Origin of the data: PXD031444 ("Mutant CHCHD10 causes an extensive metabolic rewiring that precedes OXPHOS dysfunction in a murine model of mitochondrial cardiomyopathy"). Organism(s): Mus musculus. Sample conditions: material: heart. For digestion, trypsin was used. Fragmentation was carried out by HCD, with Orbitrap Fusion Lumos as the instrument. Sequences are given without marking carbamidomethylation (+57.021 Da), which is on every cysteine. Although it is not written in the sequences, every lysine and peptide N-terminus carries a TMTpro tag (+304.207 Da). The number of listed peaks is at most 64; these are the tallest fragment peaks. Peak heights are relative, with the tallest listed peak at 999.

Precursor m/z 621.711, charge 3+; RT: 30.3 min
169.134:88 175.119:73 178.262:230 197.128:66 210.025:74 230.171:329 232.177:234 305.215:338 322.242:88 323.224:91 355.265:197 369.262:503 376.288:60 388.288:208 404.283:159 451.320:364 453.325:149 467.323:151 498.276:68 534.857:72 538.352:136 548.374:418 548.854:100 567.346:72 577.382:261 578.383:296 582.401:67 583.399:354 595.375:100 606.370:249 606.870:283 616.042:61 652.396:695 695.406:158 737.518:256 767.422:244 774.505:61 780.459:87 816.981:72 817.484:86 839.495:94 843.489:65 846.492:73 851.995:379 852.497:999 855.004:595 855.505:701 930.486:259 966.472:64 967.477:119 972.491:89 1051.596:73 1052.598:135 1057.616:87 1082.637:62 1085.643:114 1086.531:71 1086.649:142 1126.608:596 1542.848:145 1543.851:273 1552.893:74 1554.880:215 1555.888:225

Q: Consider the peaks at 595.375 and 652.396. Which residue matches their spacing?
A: A difference of 57.021 is observed; it matches glycine (G), residue mass 57.021.

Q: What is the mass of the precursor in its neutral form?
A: The neutral mass is 1862.111 Da, from (m/z − 1.00728) × 3.

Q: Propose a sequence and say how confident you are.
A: KPVYDGGSK (prob. 99%)

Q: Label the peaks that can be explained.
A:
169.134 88 n/a
175.119 73 n/a
178.262 230 n/a
197.128 66 n/a
210.025 74 n/a
230.171 329 n/a
232.177 234 n/a
305.215 338 whole tag
322.242 88 n/a
323.224 91 n/a
355.265 197 n/a
369.262 503 b(1)^2+
376.288 60 n/a
388.288 208 n/a
404.283 159 n/a
451.320 364 y(1)
453.325 149 n/a
467.323 151 b(3)^2+
498.276 68 n/a
534.857 72 n/a
538.352 136 y(2)
548.374 418 n/a
548.854 100 b(4)^2+
567.346 72 n/a
577.382 261 n/a
578.383 296 n/a
582.401 67 n/a
583.399 354 n/a
595.375 100 y(3)
606.370 249 b(5)^2+
606.870 283 b(5)^2+ 13C
616.042 61 n/a
652.396 695 y(4)
695.406 158 n/a
737.518 256 b(1)
767.422 244 y(5)
774.505 61 n/a
780.459 87 n/a
816.981 72 n/a
817.484 86 n/a
839.495 94 n/a
843.489 65 n/a
846.492 73 n/a
851.995 379 n/a
852.497 999 n/a
855.004 595 n/a
855.505 701 n/a
930.486 259 y(6)
966.472 64 n/a
967.477 119 n/a
972.491 89 n/a
1051.596 73 n/a
1052.598 135 n/a
1057.616 87 n/a
1082.637 62 n/a
1085.643 114 n/a
1086.531 71 n/a
1086.649 142 n/a
1126.608 596 y(8)
1542.848 145 n/a
1543.851 273 n/a
1552.893 74 n/a
1554.880 215 n/a
1555.888 225 n/a

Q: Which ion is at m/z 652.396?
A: The ion at m/z 652.396 is y(4), corresponding to the last 4 residues (GGSK), charge 1+.

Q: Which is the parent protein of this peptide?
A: Titin (Ttn, A2ASS6), residues 26414 to 26422.

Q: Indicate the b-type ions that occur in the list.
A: b1, b3, b4 and b5.

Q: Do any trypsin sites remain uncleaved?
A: No missed sites.